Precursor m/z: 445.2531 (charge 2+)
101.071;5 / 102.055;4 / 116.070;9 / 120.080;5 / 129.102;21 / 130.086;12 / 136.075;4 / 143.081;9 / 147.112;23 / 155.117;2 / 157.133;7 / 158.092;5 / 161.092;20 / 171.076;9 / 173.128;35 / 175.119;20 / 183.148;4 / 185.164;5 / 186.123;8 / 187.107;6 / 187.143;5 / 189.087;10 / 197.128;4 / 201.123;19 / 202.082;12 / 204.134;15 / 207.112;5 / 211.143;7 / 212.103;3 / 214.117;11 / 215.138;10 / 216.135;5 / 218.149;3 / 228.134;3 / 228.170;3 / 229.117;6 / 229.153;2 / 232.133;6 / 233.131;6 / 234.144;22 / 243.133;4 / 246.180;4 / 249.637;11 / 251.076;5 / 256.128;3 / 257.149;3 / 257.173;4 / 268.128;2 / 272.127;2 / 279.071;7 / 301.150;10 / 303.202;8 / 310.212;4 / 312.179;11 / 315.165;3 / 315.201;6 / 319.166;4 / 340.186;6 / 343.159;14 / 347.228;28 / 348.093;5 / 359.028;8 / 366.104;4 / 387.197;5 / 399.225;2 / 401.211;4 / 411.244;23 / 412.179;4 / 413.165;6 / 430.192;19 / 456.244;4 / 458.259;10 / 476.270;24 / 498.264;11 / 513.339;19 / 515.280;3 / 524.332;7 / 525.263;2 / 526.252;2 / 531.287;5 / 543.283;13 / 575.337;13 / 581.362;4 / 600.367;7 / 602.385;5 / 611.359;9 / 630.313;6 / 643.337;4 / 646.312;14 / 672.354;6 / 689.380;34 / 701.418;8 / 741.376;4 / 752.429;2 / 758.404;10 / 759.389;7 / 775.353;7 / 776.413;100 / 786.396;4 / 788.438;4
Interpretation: ISNVELSK - very strong
Modifications: none | Chemical formula: C38H68N10O14 | Calculated monoisotopic mass: 888.4916 Da | Matched intensity: 46% | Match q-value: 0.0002 | Protein match: Leucine-responsive regulatory protein (VC_1904, Q9KQU4) | Taxon: Vibrio cholerae | Measured neutral mass: 888.492 Da | Stretches of unproven order: none
Fragment ions:
102.055,imm E
129.102,y1-H2O+
130.086,y1-NH3+
147.112,y1+
173.128,a2+
201.123,b2+
216.135,y2-H2O+
234.144,y2+
301.150,internal-SNV
315.165,b3+
343.159,internal-NVE
347.228,y3+
430.192,internal-SNVE
456.244,internal-NVEL
458.259,y4-H2O+
476.270,y4+
525.263,b5-H2O+
526.252,b5-NH3+
575.337,y5+
672.354,y6-NH3+
689.380,y6+
758.404,y7-H2O+
759.389,y7-NH3+
776.413,y7+

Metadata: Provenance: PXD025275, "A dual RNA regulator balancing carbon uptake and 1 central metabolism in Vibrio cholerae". Material from Vibrio cholerae O1 biovar El Tor str. N16961 was analysed. The sample: material: cell lysate immunoprecipitate; genotype: wild type with SPA-tagged vcdP over-expression plasmid; treatment: anti-FLAG pull-down; medium: LB; time: mid-log phase. Digestion of the proteins employed trypsin. These are HCD spectra acquired on Q Exactive Plus.